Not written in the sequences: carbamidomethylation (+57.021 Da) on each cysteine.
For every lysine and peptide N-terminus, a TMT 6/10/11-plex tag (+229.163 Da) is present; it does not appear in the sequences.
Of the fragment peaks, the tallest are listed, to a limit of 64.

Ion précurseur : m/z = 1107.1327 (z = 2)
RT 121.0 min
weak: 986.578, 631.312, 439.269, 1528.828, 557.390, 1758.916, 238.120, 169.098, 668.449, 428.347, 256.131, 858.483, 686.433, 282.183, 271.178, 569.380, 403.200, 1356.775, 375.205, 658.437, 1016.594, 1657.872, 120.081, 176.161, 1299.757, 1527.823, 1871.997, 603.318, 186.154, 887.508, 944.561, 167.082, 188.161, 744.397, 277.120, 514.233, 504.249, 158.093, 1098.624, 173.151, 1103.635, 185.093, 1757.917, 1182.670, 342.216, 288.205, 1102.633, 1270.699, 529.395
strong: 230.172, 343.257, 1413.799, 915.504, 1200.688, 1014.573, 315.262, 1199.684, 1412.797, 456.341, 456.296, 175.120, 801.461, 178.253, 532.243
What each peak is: y1 175.120, y2 288.205, y4 456.296, y5 569.380, y6 668.449, y8 944.561, y10 1102.633, y11 1199.684, y14 1412.797, y15 1527.823, y17 1757.917, b1 343.257, b2 456.341, b3 557.390, b4 686.433, b5 801.461, b6 858.483, b7 915.504, b8 1014.573, y1-NH3 158.093, y2-NH3 271.178, y3-NH3 342.216, y4-NH3 439.269, a1 315.262, a2 428.347, a3 529.395, a4 658.437, a7 887.508, a8 986.578, prec-NH3++ 1098.624, int. PS-H2O 167.082, int. PA 169.098, int. PS 185.093, int. PSA-H2O 238.120, int. PSA 256.131, int. FE 277.120, int. IPA 282.183, int. PSAF 403.200, int. PSAFE 532.243, int. PSAFEV 631.312, imm F 120.081, cleaved tag 230.172, y10 isotope 1103.635, y11 isotope 1200.688
Plausible peptides:
  LITEDGGVPSAFEVIPALR (high)
Mods: only the fixed ones
Theoretical neutral mass: 2212.2306 Da
Mass error: +9.1 ppm
Backbone bonds with an ion: 15 of 18
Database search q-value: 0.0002
Source protein: DEAD/DEAH box helicase domain protein (Dhaf_0631, B8FV51)
Residues: 1687-1705
Organism: Desulfitobacterium hafniense

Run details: In terms of species, the sample is from Desulfitobacterium hafniense DCB-2. Experimental condition: strain: DCB-2; material: cells; extract: OFF-Gel peptide fraction; fraction: 01. Proteins were cut into peptides with trypsin. Spectra were acquired by HCD fragmentation; the instrument was Orbitrap Fusion Lumos.